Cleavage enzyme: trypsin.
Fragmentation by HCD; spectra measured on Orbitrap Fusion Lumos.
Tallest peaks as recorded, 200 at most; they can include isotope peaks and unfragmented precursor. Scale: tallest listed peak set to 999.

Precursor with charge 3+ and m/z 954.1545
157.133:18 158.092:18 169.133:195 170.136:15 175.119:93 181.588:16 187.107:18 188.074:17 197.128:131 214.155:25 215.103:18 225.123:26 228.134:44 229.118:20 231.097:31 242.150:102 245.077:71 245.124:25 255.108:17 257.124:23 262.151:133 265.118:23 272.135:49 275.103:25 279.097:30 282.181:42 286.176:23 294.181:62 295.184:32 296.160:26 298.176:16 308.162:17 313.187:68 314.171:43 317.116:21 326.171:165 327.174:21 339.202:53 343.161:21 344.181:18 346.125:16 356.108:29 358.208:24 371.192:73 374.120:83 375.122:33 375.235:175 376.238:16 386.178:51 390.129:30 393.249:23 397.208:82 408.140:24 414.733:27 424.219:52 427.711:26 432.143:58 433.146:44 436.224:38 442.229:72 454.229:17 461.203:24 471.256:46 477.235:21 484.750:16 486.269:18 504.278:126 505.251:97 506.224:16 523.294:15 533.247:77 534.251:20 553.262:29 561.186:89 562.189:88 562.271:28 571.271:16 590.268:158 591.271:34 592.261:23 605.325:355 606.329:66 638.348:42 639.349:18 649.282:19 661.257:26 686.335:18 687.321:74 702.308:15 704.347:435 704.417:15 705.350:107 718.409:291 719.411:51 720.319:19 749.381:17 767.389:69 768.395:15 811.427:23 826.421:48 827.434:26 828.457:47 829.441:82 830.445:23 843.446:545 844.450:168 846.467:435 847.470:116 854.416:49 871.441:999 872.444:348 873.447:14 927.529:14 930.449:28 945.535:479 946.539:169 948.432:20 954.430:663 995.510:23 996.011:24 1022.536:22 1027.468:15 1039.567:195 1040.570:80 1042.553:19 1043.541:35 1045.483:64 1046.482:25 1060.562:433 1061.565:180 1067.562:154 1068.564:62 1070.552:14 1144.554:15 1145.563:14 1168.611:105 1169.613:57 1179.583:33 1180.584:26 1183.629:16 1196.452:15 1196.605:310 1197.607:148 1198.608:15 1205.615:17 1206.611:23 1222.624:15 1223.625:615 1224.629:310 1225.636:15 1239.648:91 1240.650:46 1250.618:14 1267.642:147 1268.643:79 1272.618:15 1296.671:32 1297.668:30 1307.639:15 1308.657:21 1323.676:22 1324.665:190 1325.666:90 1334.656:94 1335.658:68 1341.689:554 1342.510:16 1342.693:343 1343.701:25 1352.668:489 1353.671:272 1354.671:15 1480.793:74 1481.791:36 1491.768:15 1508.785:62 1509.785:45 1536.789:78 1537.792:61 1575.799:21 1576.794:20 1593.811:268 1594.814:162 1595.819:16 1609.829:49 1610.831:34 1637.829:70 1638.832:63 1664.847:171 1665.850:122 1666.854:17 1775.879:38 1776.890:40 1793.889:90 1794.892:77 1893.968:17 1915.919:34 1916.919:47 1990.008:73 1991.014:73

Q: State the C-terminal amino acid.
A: Arginine, symbol R.

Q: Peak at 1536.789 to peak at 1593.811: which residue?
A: Spacing 57.022 -> glycine (G), residue mass 57.021.

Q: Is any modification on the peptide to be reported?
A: Yes - propionylation on K7 and propionylation on K13.

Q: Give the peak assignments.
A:
m/z 175.119: y1
m/z 262.151: y2
m/z 375.235: y3
m/z 504.278: y4
m/z 605.325: y5
m/z 718.409: y6
m/z 846.467: y7
m/z 945.535: y8
m/z 1060.562: y9
m/z 1223.625: y10
m/z 1352.668: y11
m/z 1536.789: y12
m/z 1593.811: y13
m/z 1664.847: y14
m/z 1793.889: y15
m/z 1990.008: y17
m/z 995.510: y17^2
m/z 272.135: b2
m/z 386.178: b3
m/z 533.247: b4
m/z 590.268: b5
m/z 687.321: b6
m/z 871.441: b7
m/z 436.224: b7^2
m/z 484.750: b8^2
m/z 1067.562: b9
m/z 1196.605: b10
m/z 1267.642: b11
m/z 1324.665: b12
m/z 1508.785: b13
m/z 1637.829: b14
m/z 1915.919: b16
m/z 158.092: y1-NH3
m/z 245.124: y2-NH3
m/z 358.208: y3-NH3
m/z 486.269: y4-H2O
m/z 828.457: y7-H2O
m/z 829.441: y7-NH3
m/z 414.733: y7-H2O^2
m/z 927.529: y8-H2O
m/z 1042.553: y9-H2O
m/z 1043.541: y9-NH3
m/z 1205.615: y10-H2O
m/z 1334.656: y11-H2O
m/z 1575.799: y13-H2O
m/z 1775.879: y15-H2O
m/z 255.108: b2-NH3
m/z 854.416: b7-NH3
m/z 427.711: b7-NH3^2
m/z 1179.583: b10-NH3
m/z 1250.618: b11-NH3
m/z 1307.639: b12-NH3
m/z 1491.768: b13-NH3
m/z 505.251: a4
m/z 562.271: a5
m/z 843.446: a7
m/z 1039.567: a9
m/z 1168.611: a10
m/z 1239.648: a11
m/z 1296.671: a12
m/z 1480.793: a13
m/z 1609.829: a14
m/z 169.133: internal PV-CO
m/z 187.107: internal DV-CO
m/z 197.128: internal PV
m/z 214.155: internal GK(+56.03)-CO
m/z 215.103: internal DV
m/z 228.134: internal VQ
m/z 229.118: internal VE
m/z 231.097: internal TE
m/z 242.150: internal GK(+56.03)
m/z 279.097: internal YD
m/z 282.181: internal PK(+56.03)
m/z 286.176: internal K(+56.03)E-CO
m/z 296.160: internal K(+56.03)E-H2O
m/z 308.162: internal PVE-H2O
m/z 313.187: internal AGK(+56.03)
m/z 314.171: internal K(+56.03)E
m/z 326.171: internal PVE
m/z 339.202: internal GPK(+56.03)
m/z 343.161: internal DVQ
m/z 344.181: internal ITE
m/z 371.192: internal GK(+56.03)E
m/z 390.129: internal EYD-H2O
m/z 397.208: internal PVEA
m/z 408.140: internal EYD
m/z 442.229: internal EAGK(+56.03)
m/z 454.229: internal PVEAG
m/z 477.235: internal K(+56.03)EY
m/z 506.224: internal YDVQ
m/z 592.261: internal K(+56.03)EYD
m/z 638.348: internal PVEAGK(+56.03)
m/z 170.136: internal PV-CO+i
m/z 327.174: internal PVE+i
m/z 376.238: y3+i
m/z 534.251: b4+i
m/z 591.271: b5+i
m/z 606.329: y5+i
m/z 639.349: internal PVEAGK(+56.03)+i
m/z 719.411: y6+i
m/z 830.445: y7-NH3+i
m/z 844.450: a7+i
m/z 847.470: y7+i
m/z 872.444: b7+i
m/z 873.447: b7+2i
m/z 946.539: y8+i
m/z 996.011: y17^2+i
m/z 1040.570: a9+i
m/z 1061.565: y9+i
m/z 1068.564: b9+i
m/z 1169.613: a10+i
m/z 1180.584: b10-NH3+i
m/z 1197.607: b10+i
m/z 1198.608: b10+2i
m/z 1206.611: y10-H2O+i
m/z 1224.629: y10+i
m/z 1225.636: y10+2i
m/z 1240.650: a11+i
m/z 1268.643: b11+i
m/z 1297.668: a12+i
m/z 1325.666: b12+i
m/z 1335.658: y11-H2O+i
m/z 1353.671: y11+i
m/z 1354.671: y11+2i
m/z 1481.791: a13+i
m/z 1509.785: b13+i
m/z 1537.792: y12+i
m/z 1576.794: y13-H2O+i
m/z 1594.814: y13+i
m/z 1595.819: y13+2i
m/z 1610.831: a14+i
m/z 1638.832: b14+i
m/z 1665.850: y14+i
m/z 1666.854: y14+2i
m/z 1776.890: y15-H2O+i
m/z 1794.892: y15+i
m/z 1916.919: b16+i
m/z 1991.014: y17+i

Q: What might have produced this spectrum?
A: RDNFGPK(+56.03)PVEAGK(+56.03)EYDVQITEISR
Reliability: strong, 90%
Lower-ranked matches: none

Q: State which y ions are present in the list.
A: y1, y2, y3, y4, y5, y6, y7, y8, y9, y10, y11, y12, y13, y14, y15 and y17.